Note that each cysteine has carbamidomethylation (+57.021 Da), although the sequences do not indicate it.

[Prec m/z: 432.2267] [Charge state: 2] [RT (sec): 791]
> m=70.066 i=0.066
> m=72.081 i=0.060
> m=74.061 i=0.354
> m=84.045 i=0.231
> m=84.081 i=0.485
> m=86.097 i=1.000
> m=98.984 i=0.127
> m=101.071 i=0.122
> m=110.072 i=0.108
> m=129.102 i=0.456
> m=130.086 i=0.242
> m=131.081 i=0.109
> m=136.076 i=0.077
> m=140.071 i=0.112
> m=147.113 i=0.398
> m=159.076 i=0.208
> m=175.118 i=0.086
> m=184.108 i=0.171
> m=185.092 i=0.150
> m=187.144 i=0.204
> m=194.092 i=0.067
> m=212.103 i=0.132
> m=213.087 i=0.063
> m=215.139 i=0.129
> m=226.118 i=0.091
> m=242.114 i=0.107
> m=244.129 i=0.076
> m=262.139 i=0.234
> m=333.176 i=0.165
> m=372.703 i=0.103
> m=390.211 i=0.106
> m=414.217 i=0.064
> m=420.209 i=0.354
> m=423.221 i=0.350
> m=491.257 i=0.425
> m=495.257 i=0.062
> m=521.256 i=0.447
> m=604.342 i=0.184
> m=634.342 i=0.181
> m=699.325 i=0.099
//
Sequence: QTLTSADK (0.99)
Chemical formula: C35H62N10O15
Mass error: -0.9 ppm
Intensity explained: 74%
Bond coverage: 6 of 7
Protein: Delta-1-pyrroline-5-carboxylate synthase (MEDL_37784, A0A8S3T1Z1)
Position in protein: 164-171
Neutral mass: 862.439 Da
Order taken from the database: Q1-T2
Peak assignments:
74.061 → T immonium
84.045 → Q-NH3 immonium
84.081 → K-NH3 immonium
86.097 → L/I immonium
101.071 → a1
129.102 → y1-H2O
130.086 → y1-NH3
131.081 → int. SA-CO
147.113 → y1
159.076 → int. SA
187.144 → int. TL-CO
212.103 → b2-H2O
213.087 → b2-NH3
215.139 → int. TL
244.129 → y2-H2O
262.139 → y2
333.176 → y3
420.209 → y4
423.221 → p-H2O(2+)
521.256 → y5
634.342 → y6
699.325 → b7-H2O

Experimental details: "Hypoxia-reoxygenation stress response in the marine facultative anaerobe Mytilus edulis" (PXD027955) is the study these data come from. Source organism: Mytilus edulis. The sample: material: digestive gland mitochondria; extract: phosphoprotein enrichment; treatment: hypoxia-reoxygenation (10 min anoxia, 15 min reoxygenation). Proteins were subjected to digestion with trypsin. The peptides were measured on Q Exactive.